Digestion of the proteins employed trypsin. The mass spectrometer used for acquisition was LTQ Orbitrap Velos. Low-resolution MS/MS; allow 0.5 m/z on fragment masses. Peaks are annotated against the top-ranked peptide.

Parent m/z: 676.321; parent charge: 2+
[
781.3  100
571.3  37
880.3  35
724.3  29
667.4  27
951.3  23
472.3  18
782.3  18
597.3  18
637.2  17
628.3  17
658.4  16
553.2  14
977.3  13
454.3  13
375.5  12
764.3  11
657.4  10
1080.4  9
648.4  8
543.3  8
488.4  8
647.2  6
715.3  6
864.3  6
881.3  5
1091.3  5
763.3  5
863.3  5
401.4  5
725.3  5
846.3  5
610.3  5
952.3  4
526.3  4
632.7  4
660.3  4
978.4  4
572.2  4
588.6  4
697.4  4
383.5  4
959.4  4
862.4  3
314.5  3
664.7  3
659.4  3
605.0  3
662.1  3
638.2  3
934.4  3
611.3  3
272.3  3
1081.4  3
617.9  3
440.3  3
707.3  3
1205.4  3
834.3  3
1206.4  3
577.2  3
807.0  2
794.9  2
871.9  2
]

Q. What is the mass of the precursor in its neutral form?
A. The m/z less the proton mass (1.00728), all multiplied by 2, is 1350.627 Da.

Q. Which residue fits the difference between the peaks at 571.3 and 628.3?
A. The residue matching the gap of 57.0 is glycine (G), residue mass 57.0.

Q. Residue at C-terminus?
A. It is lysine (K).

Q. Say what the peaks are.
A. y7 (781.3) | b6 (571.3) | y8 (880.3) | y6 (724.3) | p-H2O^2 (667.4) | y9 (951.3) | b5 (472.3) | y7+i (782.3) | y11^2 (597.3) | y5 (637.2) | b7 (628.3) | b6-H2O (553.2) | b10 (977.3) | b5-H2O (454.3) | y7-NH3 (764.3) | y10 (1080.4) | a6 (543.3) | b8 (715.3) | b9 (864.3) | y8+i (881.3) | b11 (1091.3) | y7-H2O (763.3) | y8-NH3 (863.3) | y6+i (725.3) | b9-H2O (846.3) | b7-H2O (610.3) | y9+i (952.3) | b10+i (978.4) | b6+i (572.2) | b8-H2O (697.4) | b10-H2O (959.4) | y8-H2O (862.4) | y5+i (638.2) | y9-NH3 (934.4) | y10+i (1081.4) | y6-NH3 (707.3) | b12 (1205.4)

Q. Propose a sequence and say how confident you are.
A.
#1 SALEAVGSC[+45.9877]LNNK: 99%

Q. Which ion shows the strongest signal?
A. Peak at m/z 781.3, assigned y7: the last 7 residues (GSCLNNK), charge 1+.

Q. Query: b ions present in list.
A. b5, b6, b7, b8, b9, b10, b11 and b12.

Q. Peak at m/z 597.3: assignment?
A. The ion y11^2 accounts for m/z 597.3: the last 11 residues (LEAVGSCLNNK), charge 2+.